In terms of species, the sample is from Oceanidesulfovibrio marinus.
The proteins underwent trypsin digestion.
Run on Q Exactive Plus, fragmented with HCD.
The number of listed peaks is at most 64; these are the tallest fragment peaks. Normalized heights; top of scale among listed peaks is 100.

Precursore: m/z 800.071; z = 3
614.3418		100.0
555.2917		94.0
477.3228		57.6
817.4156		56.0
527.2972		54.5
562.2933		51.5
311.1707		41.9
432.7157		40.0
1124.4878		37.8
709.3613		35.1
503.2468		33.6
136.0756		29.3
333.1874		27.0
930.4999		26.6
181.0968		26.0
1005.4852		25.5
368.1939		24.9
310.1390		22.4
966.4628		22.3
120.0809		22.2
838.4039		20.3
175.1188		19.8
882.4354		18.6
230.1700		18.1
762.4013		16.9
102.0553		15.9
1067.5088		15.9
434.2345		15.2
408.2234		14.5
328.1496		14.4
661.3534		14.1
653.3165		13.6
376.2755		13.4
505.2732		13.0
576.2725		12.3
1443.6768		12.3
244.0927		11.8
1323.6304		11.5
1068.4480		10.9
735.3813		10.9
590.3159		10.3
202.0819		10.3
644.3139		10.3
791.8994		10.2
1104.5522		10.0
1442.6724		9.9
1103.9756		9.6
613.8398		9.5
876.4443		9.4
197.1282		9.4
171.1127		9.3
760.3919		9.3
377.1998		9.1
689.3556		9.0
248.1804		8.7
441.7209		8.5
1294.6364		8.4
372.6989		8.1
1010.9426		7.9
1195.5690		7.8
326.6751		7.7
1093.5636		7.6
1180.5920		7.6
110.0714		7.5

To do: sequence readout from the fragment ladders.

Neutral mass 2397.191 Da (precursor m/z 800.071, 3+).

Here is the y series, read from the C-terminus and starting from water plus a proton (19.018):
y1 175.1188: +156.1010 = R
y3 333.1874: +158.0686 = a gap that may be A + S, or G + T (this step gives no order)
y5 576.2725: +243.0851 = a gap that may be D + Q, or E + N, or G + W (this step gives no order)
y6 689.3556: +113.0831 = L/I
y7 760.3919: +71.0363 = A
y8 817.4156: +57.0237 = G
y9 930.4999: +113.0843 = L/I
y10 1093.5636: +163.0637 = Y
y11 1180.5920: +87.0284 = S
y12 1294.6364: +114.0444 = N
Difference between MH+ and the last y ion: 1103.56 = a gap, not read here

The b series goes from the N-terminus, and its starting value is a proton (1.007):
b(n) 590.3159: +589.3086 = a gap, not read here
b(n) 661.3534: +71.0375 = A
b(n) 762.4013: +101.0479 = T
b(n) 876.4443: +114.0430 = N
b(n) 1005.4852: +129.0409 = E
b(n) 1104.5522: +99.0670 = V

That gives [589.3086]ATNEVNSYLGAL[243.0851][158.0686]R; these steps do not settle the rest. L = Leu or Ile.

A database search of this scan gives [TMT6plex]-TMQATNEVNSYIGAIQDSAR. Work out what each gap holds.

The gap of 589.3086 is [TMT6plex]-TMQ, calculated 589.310.
The gap of 243.0851 is QD, calculated 243.086.
The gap of 158.0686 is SA, calculated 158.069.
Peptide mass: 2397.180 Da (calculated).

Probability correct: 99%
Marked peaks:
102.0553,immonium E
136.0756,immonium Y
175.1188,y1
230.1700,tag ion
333.1874,y3
576.2725,y5
590.3159,b3
661.3534,b4
689.3556,y6
760.3919,y7
762.4013,b5
817.4156,y8
876.4443,b6
930.4999,y9
1005.4852,b7
1093.5636,y10
1104.5522,b8
1180.5920,y11
1294.6364,y12